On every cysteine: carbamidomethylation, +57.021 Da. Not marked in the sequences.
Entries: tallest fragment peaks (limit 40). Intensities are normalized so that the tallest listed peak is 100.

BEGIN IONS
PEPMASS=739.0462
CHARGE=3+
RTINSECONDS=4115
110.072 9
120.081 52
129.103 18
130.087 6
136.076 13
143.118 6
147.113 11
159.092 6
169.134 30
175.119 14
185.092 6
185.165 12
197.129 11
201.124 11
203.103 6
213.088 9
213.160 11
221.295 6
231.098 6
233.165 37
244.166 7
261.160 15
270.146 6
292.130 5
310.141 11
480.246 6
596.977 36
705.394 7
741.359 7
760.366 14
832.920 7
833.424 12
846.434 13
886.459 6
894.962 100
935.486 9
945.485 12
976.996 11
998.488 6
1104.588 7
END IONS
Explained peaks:
y(1)+	175.119
y(6)+	705.394
y(8)+	935.486
y(15)++	846.434
y(16)++	894.962
b(2)+	231.098
y(16)-NH3++	886.459
b(2)-H2O+	213.088
b(3)-H2O+	310.141
a(2)+	203.103
internal-PV-CO	169.134
internal-PV	197.129
internal-TV	201.124
internal-PPGLD	480.246
immonium F	120.081
Shortlist:
1. ETPVPPGLDFNLTESDTVKR [0.90]
Matched intensity: 50% | From protein: Caskin-2 (CASKIN2, Q8WXE0) | Position in protein: 973-992 | Organism: Homo sapiens

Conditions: The sample under study is from Homo sapiens. Sample details: material: kidney tissue; method: LC-MS/MS, Q Exactive HF. The digestion used trypsin. Note that fragmentation was by HCD.